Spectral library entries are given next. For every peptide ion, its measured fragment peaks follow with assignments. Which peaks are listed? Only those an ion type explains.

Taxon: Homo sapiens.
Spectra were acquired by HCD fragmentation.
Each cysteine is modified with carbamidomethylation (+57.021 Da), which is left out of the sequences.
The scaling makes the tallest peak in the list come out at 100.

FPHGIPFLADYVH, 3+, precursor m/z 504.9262
110.072 [40] = Imm-H
120.081 [36] = Imm-F
136.076 [30] = Imm-Y
156.077 [100] = y1
157.133 [5] = internal LA-CO
185.128 [4] = internal LA
195.088 [9] = internal HG
217.134 [15] = a2
235.119 [8] = internal PH
245.129 [11] = b2
255.145 [18] = y2
292.140 [5] = internal PHG
300.156 [5] = internal LAD
308.171 [12] = internal HGI
325.176 [11] = b6++
350.134 [14] = internal ADY
398.711 [11] = b7++
405.224 [10] = internal PHGI
418.209 [12] = y3
439.209 [6] = b4
524.300 [10] = a5
533.235 [19] = y4
552.293 [29] = b5
604.273 [37] = y5
649.347 [8] = b6
717.357 [12] = y6
768.419 [8] = a7
796.415 [28] = b7
Certainty: 0.99

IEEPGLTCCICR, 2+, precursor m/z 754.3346
102.055 [13] = Imm-E
155.081 [35] = internal PG
175.119 [30] = y1
215.139 [71] = a2
243.133 [85] = b2
268.166 [20] = internal PGL
335.149 [22] = y2
372.175 [13] = b3
559.746 [13] = y9-H2O++
568.754 [100] = y9++
608.262 [13] = y4
768.292 [46] = y5
869.340 [83] = y6
982.418 [16] = y7
1039.444 [34] = y8
1136.500 [84] = y9
Certainty: 0.99

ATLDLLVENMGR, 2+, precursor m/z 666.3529
145.097 [9] = a2
155.081 [5] = b2-H2O
173.092 [21] = b2
175.119 [5] = y1
187.144 [5] = internal TL-CO
201.123 [7] = internal LD-CO
215.138 [4] = internal TL
227.174 [6] = internal LL
229.118 [14] = internal LD
232.139 [5] = y2
268.165 [17] = b3-H2O
330.166 [14] = internal TLD
342.202 [15] = internal LDL
383.191 [16] = b4-H2O
401.201 [25] = b4
477.223 [24] = y4
486.291 [6] = a5
496.274 [15] = b5-H2O
514.287 [9] = b5
606.265 [58] = y5
609.362 [6] = b6-H2O
705.332 [100] = y6
818.415 [91] = y7
931.500 [35] = y8
1046.528 [47] = y9
1159.606 [16] = y10
Certainty: 0.99